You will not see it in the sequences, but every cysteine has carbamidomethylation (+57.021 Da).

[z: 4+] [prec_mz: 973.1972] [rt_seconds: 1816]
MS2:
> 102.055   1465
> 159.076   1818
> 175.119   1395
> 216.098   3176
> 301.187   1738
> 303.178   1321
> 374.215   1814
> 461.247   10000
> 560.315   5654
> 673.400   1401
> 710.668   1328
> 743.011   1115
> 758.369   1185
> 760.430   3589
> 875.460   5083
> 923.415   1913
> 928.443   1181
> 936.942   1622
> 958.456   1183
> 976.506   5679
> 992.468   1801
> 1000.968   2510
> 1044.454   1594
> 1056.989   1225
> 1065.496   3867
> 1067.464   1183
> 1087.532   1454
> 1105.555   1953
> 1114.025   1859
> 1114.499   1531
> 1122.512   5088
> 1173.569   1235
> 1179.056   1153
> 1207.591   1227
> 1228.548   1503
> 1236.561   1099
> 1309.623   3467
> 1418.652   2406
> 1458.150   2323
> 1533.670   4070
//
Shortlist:
- TGGIGDSRPPSFHPHAGGGSQENLDN(-nh3)DTETDSLVSAQR [more likely than not]
Explained peaks:
ion	m/z
immonium E	102.055
b2	159.076
y1	175.119
b3	216.098
y2	303.178
y3	374.215
y4	461.247
y5	560.315
y6	673.400
b22^3	710.668
y7	760.430
y8	875.460
b20^2	936.942
y9	976.506
b21-NH3^2	992.468
b21^2	1000.968
y19-NH3^2	1044.454
b22-NH3^2	1056.989
b22^2	1065.496
y10-H2O	1087.532
y10	1105.555
b23^2	1122.512
b24^2	1179.056
b25^2	1236.561
b13	1309.623
y13	1418.652
y14	1533.670

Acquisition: The specimen is from Homo sapiens. The sample: strain: HEK293T; material: cells, anti-FLAG immunoprecipitate (DVL3 gel band); genotype: FLAG-DVL3 overexpression; treatment: Aurora A co-expression; extract: TiO2 phosphopeptide enrichment. Cleavage enzyme: trypsin. Which instrument and fragmentation? LTQ Orbitrap Elite and HCD.